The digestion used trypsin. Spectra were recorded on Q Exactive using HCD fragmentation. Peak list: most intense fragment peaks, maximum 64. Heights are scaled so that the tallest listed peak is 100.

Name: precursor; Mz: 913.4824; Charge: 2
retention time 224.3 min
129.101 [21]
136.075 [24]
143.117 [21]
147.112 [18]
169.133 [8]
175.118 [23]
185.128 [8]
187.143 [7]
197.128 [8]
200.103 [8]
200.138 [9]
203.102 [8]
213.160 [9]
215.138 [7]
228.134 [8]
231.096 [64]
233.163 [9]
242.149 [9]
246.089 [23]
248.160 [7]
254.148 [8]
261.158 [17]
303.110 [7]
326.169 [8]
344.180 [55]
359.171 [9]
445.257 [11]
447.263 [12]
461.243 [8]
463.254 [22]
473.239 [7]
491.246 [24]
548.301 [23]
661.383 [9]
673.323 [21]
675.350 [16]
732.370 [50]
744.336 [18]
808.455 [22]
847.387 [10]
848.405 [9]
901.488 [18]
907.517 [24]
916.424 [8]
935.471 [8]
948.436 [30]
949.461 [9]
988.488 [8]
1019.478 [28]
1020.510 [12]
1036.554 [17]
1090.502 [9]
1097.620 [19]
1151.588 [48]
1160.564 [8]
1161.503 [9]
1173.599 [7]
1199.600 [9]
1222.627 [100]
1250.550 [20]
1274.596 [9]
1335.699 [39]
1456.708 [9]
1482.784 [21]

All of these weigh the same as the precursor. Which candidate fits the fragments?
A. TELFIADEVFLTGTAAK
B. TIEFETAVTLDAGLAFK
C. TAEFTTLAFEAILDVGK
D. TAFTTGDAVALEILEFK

A = TELFIADEVFLTGTAAK. Matched fragment ions of the b and y series: 13 for A, 6 for B, 1 for C and 1 for D.

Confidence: 99%
Fragment ions: 129.101 -> y1-H2O, 147.112 -> y1, 185.128 -> IA internal, 187.143 -> LT-CO internal, 197.128 -> LT-H2O internal, 200.138 -> y2-H2O, 203.102 -> a2, 215.138 -> LT internal, 231.096 -> b2, 233.163 -> LF-CO internal, 261.158 -> LF internal, 326.169 -> b3-H2O, 344.180 -> b3, 445.257 -> y9-H2O^2, 463.254 -> a4, 473.239 -> b4-H2O, 491.246 -> b4, 548.301 -> y6, 661.383 -> y7, 808.455 -> y8, 907.517 -> y9, 1036.554 -> y10, 1151.588 -> y11, 1222.627 -> y12, 1335.699 -> y13, 1482.784 -> y14